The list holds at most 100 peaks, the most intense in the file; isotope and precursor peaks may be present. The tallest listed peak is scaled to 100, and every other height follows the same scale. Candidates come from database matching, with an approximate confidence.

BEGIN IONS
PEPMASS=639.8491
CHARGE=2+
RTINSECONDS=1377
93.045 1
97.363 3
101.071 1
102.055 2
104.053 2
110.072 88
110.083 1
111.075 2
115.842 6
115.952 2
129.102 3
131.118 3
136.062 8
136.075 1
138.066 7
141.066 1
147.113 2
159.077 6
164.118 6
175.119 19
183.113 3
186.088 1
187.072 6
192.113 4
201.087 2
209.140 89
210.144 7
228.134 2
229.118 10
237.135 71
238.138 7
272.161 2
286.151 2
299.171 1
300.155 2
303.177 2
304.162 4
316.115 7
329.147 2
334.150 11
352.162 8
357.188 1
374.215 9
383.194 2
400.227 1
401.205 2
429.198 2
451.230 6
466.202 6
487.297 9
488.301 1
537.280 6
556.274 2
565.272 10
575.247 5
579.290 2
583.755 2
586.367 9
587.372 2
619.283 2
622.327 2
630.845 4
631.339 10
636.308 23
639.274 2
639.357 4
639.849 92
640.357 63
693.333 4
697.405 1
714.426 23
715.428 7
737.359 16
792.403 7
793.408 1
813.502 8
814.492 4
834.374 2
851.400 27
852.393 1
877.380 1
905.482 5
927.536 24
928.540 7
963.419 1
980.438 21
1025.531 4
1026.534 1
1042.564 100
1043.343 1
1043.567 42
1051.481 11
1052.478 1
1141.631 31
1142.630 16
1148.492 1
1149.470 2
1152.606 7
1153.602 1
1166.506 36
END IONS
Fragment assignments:
m/z 175.119: y(1) +R
m/z 303.177: y(2) +Q
m/z 374.215: y(3) +A
m/z 487.297: y(4) +I
m/z 586.367: y(5) +V
m/z 714.426: y(6) +Q
m/z 927.536: y(8) +NV
m/z 1042.564: y(9) +D
m/z 1141.631: y(10) +V
m/z 237.135: b(2) +HV
m/z 352.162: b(3) +D
m/z 466.202: b(4) +N
m/z 565.272: b(5) +V
m/z 693.333: b(6) +Q
m/z 792.403: b(7) +V
m/z 905.482: b(8) +I
m/z 286.151: y(2)-NH3
m/z 357.188: y(3)-NH3
m/z 697.405: y(6)-NH3
m/z 1025.531: y(9)-NH3
m/z 334.150: b(3)-H2O
m/z 209.140: a(2)
m/z 537.280: a(5)
m/z 630.845: precursor-H2O 2+
m/z 631.339: precursor-NH3 2+
m/z 639.849: precursor 2+
m/z 228.134: int(VQ)
m/z 329.147: int(VDN)
m/z 101.071: immonium Q
m/z 110.072: immonium H
m/z 111.075: immonium H isotope
m/z 210.144: a(2) isotope
m/z 238.138: b(2) isotope
m/z 488.301: y(4) isotope
m/z 587.372: y(5) isotope
m/z 640.357: precursor 2+ isotope
m/z 715.428: y(6) isotope
m/z 793.408: b(7) isotope
m/z 928.540: y(8) isotope
m/z 1026.534: y(9)-NH3 isotope
m/z 1043.567: y(9) isotope
m/z 1142.630: y(10) isotope
Top hit: HVDNVQVIAQR
Conf.: 0.99
Other possibilities: none in contention
Elemental formula: C54H91N19O17
Calculated mass: 1277.6840 Da
Matched intensity: 73%
Backbone bonds with an ion: 10 of 10
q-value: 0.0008
Source protein: Large ribosomal subunit protein uL3 (rplC, A1B027)
Protein positions: 30-40
Measured neutral mass: 1277.684 Da

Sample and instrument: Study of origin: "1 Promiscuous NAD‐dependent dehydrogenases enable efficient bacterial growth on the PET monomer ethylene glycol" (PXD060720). In terms of species, the sample is from Paracoccus denitrificans SD1. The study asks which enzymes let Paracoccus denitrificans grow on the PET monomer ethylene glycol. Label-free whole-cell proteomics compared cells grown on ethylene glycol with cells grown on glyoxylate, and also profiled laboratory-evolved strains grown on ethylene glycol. Enzymatic digestion was performed using trypsin. Mass spectrometer Orbitrap Exploris 480, fragmentation HCD.